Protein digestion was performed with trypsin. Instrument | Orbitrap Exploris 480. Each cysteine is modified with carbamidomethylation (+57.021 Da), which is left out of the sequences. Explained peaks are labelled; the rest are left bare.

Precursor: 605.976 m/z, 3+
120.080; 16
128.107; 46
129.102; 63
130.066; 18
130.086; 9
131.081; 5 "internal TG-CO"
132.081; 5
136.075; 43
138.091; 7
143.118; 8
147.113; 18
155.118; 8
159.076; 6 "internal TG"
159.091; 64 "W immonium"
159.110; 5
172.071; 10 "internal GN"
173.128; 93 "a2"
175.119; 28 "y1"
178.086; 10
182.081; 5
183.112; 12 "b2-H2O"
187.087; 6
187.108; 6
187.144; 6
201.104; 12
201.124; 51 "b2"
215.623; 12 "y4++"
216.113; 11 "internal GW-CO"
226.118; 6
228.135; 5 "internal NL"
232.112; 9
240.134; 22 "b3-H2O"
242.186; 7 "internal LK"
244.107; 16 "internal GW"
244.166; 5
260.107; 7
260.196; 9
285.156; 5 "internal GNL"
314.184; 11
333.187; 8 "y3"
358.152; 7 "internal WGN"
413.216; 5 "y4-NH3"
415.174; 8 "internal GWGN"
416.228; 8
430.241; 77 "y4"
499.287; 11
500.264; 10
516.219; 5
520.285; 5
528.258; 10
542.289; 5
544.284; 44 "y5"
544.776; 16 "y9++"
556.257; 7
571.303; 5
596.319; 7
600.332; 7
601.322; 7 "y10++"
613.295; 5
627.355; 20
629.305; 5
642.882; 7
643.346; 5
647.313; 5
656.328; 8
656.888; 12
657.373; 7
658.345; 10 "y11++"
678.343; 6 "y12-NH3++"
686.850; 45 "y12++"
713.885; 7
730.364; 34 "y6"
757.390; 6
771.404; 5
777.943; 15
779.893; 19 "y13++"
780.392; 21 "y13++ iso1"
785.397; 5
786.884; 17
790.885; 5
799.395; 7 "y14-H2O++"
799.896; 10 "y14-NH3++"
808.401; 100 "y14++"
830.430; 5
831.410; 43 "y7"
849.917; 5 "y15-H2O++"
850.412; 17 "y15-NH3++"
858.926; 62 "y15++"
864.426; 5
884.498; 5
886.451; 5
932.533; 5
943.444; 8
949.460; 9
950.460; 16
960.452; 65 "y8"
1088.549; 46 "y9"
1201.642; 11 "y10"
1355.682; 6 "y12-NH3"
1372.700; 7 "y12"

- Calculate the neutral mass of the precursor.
  Multiplying (m/z − 1.00728) by 3 gives a neutral mass of 1814.906 Da.

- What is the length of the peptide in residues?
  16 residues long.

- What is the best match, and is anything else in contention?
  VTGWGNLKETWNPSAR
P(correct): 99%

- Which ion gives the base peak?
  mz=808.401; ion=y14++; description=the last 14 residues (GWGNLKETWNPSAR), charge 2+

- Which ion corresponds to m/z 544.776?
  You are looking at y9++ at m/z 544.776, which corresponds to the last 9 residues (KETWNPSAR), charge 2+.